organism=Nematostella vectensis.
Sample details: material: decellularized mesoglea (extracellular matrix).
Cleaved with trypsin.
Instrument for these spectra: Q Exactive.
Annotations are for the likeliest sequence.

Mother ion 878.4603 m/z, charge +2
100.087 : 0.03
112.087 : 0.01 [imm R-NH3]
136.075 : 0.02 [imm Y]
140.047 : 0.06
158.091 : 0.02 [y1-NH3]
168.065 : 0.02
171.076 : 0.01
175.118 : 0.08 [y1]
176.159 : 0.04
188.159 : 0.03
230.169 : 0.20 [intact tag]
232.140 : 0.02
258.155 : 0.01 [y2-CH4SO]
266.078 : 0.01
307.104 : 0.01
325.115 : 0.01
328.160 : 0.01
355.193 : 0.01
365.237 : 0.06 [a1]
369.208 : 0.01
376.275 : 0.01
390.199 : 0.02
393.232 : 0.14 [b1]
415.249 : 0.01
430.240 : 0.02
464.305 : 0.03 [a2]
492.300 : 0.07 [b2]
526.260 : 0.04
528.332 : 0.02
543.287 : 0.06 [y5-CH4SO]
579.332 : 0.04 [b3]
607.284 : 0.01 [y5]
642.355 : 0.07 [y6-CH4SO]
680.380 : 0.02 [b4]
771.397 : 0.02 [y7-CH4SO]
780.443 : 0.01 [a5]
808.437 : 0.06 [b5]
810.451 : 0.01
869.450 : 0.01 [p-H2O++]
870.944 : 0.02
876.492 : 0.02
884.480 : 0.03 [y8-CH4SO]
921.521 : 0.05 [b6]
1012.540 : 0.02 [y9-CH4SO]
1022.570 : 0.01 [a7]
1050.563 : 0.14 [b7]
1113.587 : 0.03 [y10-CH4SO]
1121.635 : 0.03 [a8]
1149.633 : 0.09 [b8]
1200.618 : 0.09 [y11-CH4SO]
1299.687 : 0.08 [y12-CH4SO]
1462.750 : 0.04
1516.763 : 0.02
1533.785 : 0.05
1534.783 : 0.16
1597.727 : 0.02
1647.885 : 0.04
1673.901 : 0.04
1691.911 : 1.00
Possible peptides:
#1 (tmt)-YVSTQLEVPTSM(ox)R [99%]
Mods: a TMT 6/10/11-plex tag on the N-terminus and oxidation on M12 | Molecular formula: C73[13C]4H127N18[15N]O25S | Intensity explained: 46% | Bonds covered: 9 of 12 | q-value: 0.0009